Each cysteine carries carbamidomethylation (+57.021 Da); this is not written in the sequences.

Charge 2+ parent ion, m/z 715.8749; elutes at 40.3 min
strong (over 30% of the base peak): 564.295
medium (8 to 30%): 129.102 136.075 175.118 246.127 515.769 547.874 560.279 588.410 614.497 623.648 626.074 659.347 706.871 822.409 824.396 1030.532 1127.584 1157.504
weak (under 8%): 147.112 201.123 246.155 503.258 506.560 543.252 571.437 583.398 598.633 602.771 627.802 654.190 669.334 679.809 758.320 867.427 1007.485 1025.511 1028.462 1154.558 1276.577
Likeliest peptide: FGVPPAGAGFAPTNK (confidence 60%) or none of these (confidence 40%)
Measured neutral mass: 1429.735 Da
Peak labels: 129.10 -> y1-H2O+, 147.11 -> y1+, 515.77 -> y11++, 564.30 -> y12++, 659.35 -> y6-H2O+, 706.87 -> p-H2O++, 1030.53 -> y11+, 1127.58 -> y12+

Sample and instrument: The specimen is from Homo sapiens. Conditions of this sample: strain: JVM2; material: nuclear protein extract; genotype: BioID2-SOX11 fusion; treatment: doxycycline 0.1 ug/mL and biotin 50 uM; time: 24 h; extract: streptavidin pull-down of biotinylated proteins. The digestion used trypsin. Fragmentation by HCD; spectra measured on Orbitrap Fusion Lumos.